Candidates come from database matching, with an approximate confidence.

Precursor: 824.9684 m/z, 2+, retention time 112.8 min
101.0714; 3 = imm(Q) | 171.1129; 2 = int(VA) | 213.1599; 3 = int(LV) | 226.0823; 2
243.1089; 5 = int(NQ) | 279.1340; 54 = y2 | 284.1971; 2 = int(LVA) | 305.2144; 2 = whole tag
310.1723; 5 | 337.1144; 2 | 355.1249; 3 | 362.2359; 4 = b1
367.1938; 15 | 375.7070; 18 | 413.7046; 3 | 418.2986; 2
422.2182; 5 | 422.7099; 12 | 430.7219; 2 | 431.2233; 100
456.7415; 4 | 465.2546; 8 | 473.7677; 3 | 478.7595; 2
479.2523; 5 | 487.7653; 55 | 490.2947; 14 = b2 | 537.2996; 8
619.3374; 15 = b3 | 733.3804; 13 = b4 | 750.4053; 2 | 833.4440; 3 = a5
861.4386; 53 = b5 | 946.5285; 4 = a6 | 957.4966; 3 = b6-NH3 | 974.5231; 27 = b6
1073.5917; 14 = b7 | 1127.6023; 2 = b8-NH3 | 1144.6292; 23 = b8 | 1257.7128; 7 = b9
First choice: [+304.2071]-GQENQLVALIPY
Confidence: 0.99
Other possibilities: none close
Modified residues: a TMTpro tag on the N-terminus | Chemical formula: C69[13C]7H122N16[15N]2O22 | Share of listed intensity explained: 49% | Bond coverage: 10 of 11 | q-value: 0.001 | Protein's organism: Homo sapiens | Observed mass: 1647.922 Da | Termini: one end was not made by the enzyme | Order not shown by the fragments: P11-Y12

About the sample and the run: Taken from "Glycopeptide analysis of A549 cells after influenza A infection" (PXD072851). The sample: organism: Homo sapiens; influenza A virus; strain: A549; material: cells; fraction: F13. Protein cleavage by trypsin. Precursors were fragmented using HCD.